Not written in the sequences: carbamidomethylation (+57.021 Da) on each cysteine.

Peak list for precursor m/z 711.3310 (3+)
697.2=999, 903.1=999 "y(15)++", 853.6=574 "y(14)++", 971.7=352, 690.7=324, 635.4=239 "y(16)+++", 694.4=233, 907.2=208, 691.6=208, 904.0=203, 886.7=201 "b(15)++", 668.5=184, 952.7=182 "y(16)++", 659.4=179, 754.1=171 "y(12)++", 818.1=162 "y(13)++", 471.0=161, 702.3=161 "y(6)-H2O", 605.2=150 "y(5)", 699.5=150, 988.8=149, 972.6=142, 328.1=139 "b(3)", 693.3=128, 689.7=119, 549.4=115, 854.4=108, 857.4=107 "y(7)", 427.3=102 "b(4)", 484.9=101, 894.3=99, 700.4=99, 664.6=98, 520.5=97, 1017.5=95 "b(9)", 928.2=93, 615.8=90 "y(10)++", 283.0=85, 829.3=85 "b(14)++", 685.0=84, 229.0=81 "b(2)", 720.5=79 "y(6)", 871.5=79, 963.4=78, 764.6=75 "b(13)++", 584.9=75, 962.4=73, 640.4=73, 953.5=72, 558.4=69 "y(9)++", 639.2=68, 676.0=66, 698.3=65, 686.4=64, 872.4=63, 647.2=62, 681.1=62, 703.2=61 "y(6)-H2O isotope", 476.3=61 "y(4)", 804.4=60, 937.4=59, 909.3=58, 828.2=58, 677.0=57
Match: [Carbamyl]-NAVVAKFEDEEHDEDTIK
ID confidence: favoured
Other contenders: nothing close
Precursor neutral mass: 2130.971 Da

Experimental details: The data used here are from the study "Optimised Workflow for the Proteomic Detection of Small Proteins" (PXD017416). Sampled organism(s): Bacillus subtilis subsp. subtilis str. 168. Experimental condition: strain: 168 trp+; material: cells; extract: Lys-C digest; method: LTQ Orbitrap Elite, CID. Acquired with CID fragmentation. Fragment masses are of low resolution, good to about 0.5 m/z.